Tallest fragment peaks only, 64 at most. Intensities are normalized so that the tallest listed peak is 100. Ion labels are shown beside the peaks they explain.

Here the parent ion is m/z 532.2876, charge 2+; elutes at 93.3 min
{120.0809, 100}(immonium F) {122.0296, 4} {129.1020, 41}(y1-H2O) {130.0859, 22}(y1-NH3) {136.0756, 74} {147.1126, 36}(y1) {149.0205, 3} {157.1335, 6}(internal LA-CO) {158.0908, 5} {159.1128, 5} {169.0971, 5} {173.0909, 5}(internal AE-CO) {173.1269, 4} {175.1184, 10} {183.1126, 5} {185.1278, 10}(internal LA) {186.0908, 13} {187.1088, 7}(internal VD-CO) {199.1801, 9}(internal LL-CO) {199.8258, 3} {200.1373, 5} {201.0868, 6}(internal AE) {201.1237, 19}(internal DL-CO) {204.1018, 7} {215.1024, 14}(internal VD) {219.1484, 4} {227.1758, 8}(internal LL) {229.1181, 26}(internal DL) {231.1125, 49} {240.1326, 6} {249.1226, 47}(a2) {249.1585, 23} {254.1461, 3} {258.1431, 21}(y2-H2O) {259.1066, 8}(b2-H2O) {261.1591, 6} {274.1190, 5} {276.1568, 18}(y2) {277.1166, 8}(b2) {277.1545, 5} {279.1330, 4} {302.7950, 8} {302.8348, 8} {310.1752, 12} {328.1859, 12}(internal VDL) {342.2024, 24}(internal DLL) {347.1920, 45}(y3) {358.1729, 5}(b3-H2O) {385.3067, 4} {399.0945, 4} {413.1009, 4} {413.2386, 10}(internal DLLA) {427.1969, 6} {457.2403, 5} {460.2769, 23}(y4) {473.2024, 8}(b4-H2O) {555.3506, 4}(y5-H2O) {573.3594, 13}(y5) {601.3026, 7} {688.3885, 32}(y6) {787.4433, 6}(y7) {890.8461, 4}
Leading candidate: EFVDLLAEK - 99%
Modifications: none
Molecular formula: C49H78N10O16
Species: Proteus mirabilis
Measured neutral mass: 1062.561 Da
Stretches of unproven order: E1-F2

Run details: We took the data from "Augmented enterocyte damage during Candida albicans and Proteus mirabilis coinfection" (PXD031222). Species listed for the study: Candida albicans and Proteus mirabilis HI4320. Sample conditions: strain: HI4320; medium: KBM cell culture medium; treatment: none (unconditioned medium); time: 5 h. The digestion used trypsin. Source instrument: Q Exactive HF.